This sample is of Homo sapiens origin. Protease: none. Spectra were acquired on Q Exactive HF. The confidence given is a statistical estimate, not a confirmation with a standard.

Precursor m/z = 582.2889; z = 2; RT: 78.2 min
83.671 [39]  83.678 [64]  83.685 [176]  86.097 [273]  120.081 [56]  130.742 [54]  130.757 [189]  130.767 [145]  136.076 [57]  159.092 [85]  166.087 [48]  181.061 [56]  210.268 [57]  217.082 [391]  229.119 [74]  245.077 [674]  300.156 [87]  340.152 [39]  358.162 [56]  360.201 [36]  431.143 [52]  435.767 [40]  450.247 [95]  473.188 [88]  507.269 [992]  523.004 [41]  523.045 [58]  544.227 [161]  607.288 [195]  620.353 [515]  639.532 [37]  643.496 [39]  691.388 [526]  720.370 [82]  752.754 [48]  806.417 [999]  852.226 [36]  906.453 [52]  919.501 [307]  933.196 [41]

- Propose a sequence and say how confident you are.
  DEIDAIGGARF
Match probability: 99%
Alternative assignments: none

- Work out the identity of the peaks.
  166.087 [y_1] | 450.247 [y_4] | 507.269 [y_5] | 620.353 [y_6] | 691.388 [y_7] | 806.417 [y_8] | 919.501 [y_9] | 245.077 [b_2] | 358.162 [b_3] | 473.188 [b_4] | 544.227 [b_5] | 340.152 [b_3-H2O] | 217.082 [a_2] | 229.119 [ID internal] | 300.156 [IDA internal] | 86.097 [imm. L/I] | 120.081 [imm. F]